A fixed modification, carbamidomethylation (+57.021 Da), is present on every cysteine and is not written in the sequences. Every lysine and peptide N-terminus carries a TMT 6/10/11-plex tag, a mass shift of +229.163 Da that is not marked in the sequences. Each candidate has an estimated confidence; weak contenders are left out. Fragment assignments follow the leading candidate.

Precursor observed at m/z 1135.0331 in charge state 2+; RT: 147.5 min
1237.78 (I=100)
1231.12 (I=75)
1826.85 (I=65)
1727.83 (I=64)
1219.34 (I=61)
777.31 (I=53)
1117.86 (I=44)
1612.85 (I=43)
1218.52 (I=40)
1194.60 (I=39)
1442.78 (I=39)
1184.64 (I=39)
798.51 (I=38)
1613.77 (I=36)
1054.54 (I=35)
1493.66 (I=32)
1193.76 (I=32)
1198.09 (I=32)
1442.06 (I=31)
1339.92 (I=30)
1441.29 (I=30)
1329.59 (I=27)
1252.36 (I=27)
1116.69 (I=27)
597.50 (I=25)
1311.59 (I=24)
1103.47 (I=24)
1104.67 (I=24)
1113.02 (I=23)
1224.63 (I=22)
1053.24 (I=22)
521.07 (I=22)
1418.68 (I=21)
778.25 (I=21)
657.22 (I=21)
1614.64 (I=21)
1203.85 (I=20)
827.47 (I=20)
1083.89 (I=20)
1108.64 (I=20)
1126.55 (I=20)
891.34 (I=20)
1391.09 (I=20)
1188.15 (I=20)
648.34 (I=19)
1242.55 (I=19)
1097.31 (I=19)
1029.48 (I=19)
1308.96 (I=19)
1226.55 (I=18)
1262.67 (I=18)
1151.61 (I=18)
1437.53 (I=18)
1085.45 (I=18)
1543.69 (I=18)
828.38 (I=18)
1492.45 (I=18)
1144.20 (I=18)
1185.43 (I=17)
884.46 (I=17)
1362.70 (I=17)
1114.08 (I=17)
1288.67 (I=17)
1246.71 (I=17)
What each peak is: y10 = 1085.45, b4 = 648.34, b5 = 777.31, b8 = 1184.64, b9-NH3 = 1224.63, b10-NH3 = 1311.59, b5 13C = 778.25
Best match: GCSNEPYFGSLTALVCQH (low, 45%); else none of these (low, 55%)
Measured neutral mass: 2268.052 Da

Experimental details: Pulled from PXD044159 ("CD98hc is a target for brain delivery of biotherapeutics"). Organism of origin: Homo sapiens. Digestion enzyme: trypsin. Peptides were fragmented with CID and the spectra were recorded on Orbitrap Fusion. MS2 resolution: low (0.5 m/z tolerance).